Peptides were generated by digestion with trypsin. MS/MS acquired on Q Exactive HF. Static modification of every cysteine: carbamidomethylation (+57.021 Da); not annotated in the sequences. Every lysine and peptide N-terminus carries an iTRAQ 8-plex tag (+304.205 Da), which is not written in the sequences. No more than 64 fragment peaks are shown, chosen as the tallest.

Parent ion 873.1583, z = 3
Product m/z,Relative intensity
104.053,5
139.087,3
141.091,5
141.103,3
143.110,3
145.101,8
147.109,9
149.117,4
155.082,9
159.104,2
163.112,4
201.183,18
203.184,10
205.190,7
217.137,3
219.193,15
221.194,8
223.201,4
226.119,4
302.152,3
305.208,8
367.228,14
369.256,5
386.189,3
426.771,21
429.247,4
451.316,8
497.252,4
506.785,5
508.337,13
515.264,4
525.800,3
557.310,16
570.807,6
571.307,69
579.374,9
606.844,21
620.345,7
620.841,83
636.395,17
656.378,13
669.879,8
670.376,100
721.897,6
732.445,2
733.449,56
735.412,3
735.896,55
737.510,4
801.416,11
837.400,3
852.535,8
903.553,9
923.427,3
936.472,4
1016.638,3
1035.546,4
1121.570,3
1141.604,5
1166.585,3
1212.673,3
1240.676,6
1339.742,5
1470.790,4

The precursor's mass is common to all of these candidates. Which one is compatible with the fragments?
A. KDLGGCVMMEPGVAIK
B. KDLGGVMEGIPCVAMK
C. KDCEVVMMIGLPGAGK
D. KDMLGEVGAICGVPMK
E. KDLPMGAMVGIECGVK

C, namely KDCEVVMMIGLPGAGK. Counting the matched b and y ions gives 8 for A, 5 for B, 22 for C, 5 for D and 5 for E.

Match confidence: 99%
Fragment matches:
ion	m/z
y1 +K	451.32
y2 +G	508.34
y3 +A	579.37
y4 +G	636.40
y5 +P	733.45
y5 2+	367.23
y7 +GL	903.55
y8 +I	1016.64
b1 +K	737.51
b1 2+	369.26
b2 +D	852.54
b2 2+	426.77
b3 2+ +C	506.79
b4 +E	1141.60
b4 2+	571.31
b5 +V	1240.68
b5 2+	620.84
b6 +V	1339.74
b6 2+	670.38
b7 +M	1470.79
b7 2+	735.90
b8 2+ +M	801.42
a5	1212.67
internal PG	155.08
internal PGA	226.12
internal MIG	302.15
M immonium	104.05
cleaved tag	305.21